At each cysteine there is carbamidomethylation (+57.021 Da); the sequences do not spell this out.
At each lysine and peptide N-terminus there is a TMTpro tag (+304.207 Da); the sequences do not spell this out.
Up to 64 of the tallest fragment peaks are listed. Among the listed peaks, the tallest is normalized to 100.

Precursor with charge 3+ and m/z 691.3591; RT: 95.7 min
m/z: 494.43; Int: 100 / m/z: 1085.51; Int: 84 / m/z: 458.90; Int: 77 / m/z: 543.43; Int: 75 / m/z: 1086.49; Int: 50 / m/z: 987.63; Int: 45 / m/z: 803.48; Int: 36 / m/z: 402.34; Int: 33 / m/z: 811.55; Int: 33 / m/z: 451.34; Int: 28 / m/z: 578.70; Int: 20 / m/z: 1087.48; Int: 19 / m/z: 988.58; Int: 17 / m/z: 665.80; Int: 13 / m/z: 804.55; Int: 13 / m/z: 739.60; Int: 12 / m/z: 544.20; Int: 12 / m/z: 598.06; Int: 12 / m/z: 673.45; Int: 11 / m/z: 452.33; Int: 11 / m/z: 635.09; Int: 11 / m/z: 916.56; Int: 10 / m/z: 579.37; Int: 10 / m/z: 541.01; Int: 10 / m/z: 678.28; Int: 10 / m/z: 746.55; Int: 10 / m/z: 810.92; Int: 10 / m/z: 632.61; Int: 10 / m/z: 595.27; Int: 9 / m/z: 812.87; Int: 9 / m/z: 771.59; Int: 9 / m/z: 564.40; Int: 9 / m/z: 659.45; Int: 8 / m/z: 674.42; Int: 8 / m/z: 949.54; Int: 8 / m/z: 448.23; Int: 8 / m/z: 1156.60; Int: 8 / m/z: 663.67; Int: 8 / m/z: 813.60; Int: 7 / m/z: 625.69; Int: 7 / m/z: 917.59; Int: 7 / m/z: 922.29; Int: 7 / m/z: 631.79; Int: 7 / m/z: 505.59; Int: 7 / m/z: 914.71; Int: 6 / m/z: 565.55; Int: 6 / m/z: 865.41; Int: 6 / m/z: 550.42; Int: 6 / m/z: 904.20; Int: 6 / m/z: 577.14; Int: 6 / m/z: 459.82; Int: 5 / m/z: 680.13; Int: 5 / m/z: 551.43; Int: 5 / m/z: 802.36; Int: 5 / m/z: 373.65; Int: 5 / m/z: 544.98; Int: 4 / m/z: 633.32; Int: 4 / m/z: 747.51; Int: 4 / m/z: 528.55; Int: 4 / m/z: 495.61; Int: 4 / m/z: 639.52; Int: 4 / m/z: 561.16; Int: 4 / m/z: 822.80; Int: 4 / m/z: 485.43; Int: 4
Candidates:
1. AQELGLAPDMFFCLR (0.99)
Modified residues: only the fixed ones | Calculated monoisotopic mass: 2071.0555 Da | Error: -0.0 ppm | Protein match: Alanine aminotransferase 1 (GPT, P24298) | Protein positions: 428-442 | Observed mass: 2071.055 Da | Order not fixed by the main ion series: A1-E3, P8-M10, C13-L14
Annotation: {"y3 +CLR": 448.23, "y4 +F": 595.27, "y8": 1085.51, "y8++": 543.43, "y9 +A": 1156.60, "y9++": 578.70, "b3 +AQE": 633.32, "b4 +L": 746.55, "b5 +G": 803.48, "b5++": 402.34, "b6 +L": 916.56, "b6++": 458.90, "b7 +A": 987.63, "b7++": 494.43, "b10++ +PDM": 665.80, "b11++ +F": 739.60, "b12++ +F": 812.87, "b14++ +CL": 949.54, "b7-H2O++": 485.43, "b4 isotope": 747.51, "b5 isotope": 804.55, "b6 isotope": 917.59, "b7 isotope": 988.58, "y8 isotope": 1086.49}

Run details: The origin of the sample is Homo sapiens. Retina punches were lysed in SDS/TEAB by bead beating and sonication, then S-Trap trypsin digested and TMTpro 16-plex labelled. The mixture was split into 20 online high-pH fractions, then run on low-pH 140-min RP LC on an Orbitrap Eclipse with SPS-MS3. Experimental condition: material: retina (macular punch inferior to fovea); mixed in multiplex: post-mortem interval 12 h and 18 h, 7 donors; fraction: high pH fraction 30% acetonitrile. Protein cleavage by trypsin. Measured on Orbitrap Eclipse (CID). The fragment scans are low resolution (about ±0.5 m/z).